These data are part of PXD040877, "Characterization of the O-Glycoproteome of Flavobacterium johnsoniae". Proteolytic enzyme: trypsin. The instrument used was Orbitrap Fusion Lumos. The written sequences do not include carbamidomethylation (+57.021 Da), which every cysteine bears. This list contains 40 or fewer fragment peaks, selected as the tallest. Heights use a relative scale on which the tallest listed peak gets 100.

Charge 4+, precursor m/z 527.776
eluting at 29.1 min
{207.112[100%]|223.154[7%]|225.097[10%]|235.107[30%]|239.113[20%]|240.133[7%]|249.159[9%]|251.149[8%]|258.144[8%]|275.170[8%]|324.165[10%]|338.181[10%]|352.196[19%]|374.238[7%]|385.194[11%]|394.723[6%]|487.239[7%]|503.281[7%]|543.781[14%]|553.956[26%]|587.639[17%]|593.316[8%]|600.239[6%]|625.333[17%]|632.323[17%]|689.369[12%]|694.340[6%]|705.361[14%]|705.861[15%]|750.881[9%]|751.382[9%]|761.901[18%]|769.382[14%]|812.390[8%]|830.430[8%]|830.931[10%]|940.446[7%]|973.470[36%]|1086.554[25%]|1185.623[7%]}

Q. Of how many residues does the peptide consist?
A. 18 residues in total.

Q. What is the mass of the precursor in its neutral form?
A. 2107.075 Da. Working: subtract the proton mass 1.00728 from the m/z, then multiply by 4.

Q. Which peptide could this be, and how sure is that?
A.
* AYLTHISHVLGFHEEVQK [firm, 99%]

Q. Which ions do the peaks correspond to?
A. {"a2": 207.112, "int. HI-CO": 223.154, "int. SH": 225.097, "b2": 235.107, "int. TH": 239.113, "int. HI": 251.149, "y2-NH3": 258.144, "y2": 275.170, "int. SHV": 324.165, "int. HIS": 338.181, "int. LTH": 352.196, "y3": 374.238, "y6^2+": 385.194, "y8^2+": 487.239, "y4": 503.281, "y9^2+": 543.781, "y14^3+": 553.956, "y15^3+": 587.639, "y10^2+": 593.316, "y16^3+": 625.333, "y5": 632.323, "y12^2+": 705.361, "y12^2+ isotope": 705.861, "y13^2+": 761.901, "y6": 769.382, "y14^2+": 830.430, "y14^2+ isotope": 830.931, "y8": 973.470, "y9": 1086.554, "y10": 1185.623}

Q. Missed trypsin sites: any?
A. No, none.